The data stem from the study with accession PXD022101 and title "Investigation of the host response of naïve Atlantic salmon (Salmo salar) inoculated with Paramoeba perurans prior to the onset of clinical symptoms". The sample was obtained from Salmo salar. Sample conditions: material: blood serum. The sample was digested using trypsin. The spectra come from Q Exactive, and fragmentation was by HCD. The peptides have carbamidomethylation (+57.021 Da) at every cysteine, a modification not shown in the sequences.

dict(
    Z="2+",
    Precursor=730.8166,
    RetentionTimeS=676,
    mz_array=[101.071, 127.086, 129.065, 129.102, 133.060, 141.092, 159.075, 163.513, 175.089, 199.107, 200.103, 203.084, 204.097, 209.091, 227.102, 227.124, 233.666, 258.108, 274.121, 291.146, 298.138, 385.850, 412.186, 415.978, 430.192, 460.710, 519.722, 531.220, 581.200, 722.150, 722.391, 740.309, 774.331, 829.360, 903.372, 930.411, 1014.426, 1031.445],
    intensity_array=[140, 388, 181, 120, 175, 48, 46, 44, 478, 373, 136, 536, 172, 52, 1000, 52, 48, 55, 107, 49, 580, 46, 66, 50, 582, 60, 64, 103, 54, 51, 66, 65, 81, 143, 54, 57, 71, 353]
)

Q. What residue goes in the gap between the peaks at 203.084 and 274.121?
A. The match is alanine (A): gap 71.037, residue mass 71.037.

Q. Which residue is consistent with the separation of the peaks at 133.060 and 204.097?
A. The spacing comes out at 71.037. That corresponds to alanine (A), residue mass 71.037.

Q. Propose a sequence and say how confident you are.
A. AMAQEKDEQPEAGG (confident)

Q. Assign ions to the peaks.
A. 227.102 int(PE), 430.192 y5, 298.138 int(PEA), 203.084 b2, 175.089 a2, 199.107 int(PE-CO), 1031.445 b9, 129.065 int(AG), 133.060 y2, 204.097 y3, 101.071 immonium Q, 200.103 int(AQ), 274.121 b3, 531.220 b5, 930.411 y9, 258.108 int(QE), 209.091 int(PE-H2O)